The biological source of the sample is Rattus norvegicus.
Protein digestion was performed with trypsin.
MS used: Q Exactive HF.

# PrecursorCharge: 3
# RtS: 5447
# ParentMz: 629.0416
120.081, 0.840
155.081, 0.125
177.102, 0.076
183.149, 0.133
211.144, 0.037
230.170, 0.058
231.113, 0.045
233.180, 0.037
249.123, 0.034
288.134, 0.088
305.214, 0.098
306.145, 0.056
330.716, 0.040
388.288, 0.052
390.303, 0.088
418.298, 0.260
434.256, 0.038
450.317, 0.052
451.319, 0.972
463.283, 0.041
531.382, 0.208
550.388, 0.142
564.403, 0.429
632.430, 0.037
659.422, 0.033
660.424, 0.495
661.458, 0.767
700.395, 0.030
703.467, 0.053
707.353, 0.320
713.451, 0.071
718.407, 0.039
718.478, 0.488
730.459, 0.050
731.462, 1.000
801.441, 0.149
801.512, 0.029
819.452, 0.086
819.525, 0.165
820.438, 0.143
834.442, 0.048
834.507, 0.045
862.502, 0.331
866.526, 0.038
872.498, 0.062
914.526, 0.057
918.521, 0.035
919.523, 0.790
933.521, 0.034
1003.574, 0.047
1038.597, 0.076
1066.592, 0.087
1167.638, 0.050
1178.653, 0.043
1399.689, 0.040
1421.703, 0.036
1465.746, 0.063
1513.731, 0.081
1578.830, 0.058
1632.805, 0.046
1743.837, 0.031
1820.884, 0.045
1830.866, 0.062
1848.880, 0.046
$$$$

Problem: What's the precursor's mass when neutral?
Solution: 1884.103 Da [(m/z − 1.00728) × 3].

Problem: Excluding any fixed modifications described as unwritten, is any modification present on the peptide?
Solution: Yes. To report: a TMTpro tag on the N-terminus and a TMTpro tag on K12.

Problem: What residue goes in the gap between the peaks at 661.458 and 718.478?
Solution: Observed difference: 57.020. Matching residue: glycine (G). Residue mass: 57.021.

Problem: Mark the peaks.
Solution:
451.319  y1
564.403  y2
661.458  y3
718.478  y4
819.525  y5
418.298  b1
531.382  b2
660.424  b3
731.462  b4
862.502  b5
919.523  b6
1066.592  b7
1167.638  b8
801.512  y5-H2O
713.451  b4-H2O
390.303  a1
632.430  a3
703.467  a4
834.507  a5
1038.597  a7
155.081  GP internal
183.149  PL-CO internal
211.144  PL internal
231.113  FT-H2O internal
249.123  FT internal
288.134  GFT-H2O internal
306.145  GFT internal
120.081  imm(F)
305.214  whole tag

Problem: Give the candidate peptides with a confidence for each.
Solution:
1. [TMTpro]-IIEAMGFTGPLK[TMTpro]	99%

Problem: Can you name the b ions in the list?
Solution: b1, b2, b3, b4, b5, b6, b7 and b8.

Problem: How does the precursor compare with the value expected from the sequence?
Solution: theoretical_mz=629.0419; error=-0.5 ppm.

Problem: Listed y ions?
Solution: y1, y2, y3, y4 and y5.

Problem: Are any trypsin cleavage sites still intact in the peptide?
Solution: None.